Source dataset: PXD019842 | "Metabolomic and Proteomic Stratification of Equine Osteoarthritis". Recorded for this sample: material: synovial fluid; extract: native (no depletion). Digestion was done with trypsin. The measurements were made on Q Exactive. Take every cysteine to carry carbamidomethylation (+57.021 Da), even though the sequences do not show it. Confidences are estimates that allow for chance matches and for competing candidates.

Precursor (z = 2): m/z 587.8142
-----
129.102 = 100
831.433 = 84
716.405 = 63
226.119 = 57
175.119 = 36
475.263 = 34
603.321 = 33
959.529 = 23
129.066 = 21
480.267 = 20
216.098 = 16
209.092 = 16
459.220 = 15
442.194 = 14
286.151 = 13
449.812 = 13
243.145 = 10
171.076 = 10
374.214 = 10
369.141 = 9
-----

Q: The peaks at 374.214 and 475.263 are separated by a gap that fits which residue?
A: The difference is 101.049, which corresponds to threonine (T), residue mass 101.048.

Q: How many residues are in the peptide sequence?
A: Residues: 10.

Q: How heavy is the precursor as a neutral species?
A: Result 1173.614 Da; calc: (m/z − 1.00728) × 2.

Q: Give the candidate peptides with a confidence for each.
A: TNKDLQTAQR (prob. 99%)

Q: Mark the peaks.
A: y1 (175.119), b2 (216.098), internal NK (243.145), y2-NH3 (286.151), y3 (374.214), b4-NH3 (442.194), b4 (459.220), y4 (475.263), y8++ (480.267), y5 (603.321), y6 (716.405), y7 (831.433), y8 (959.529)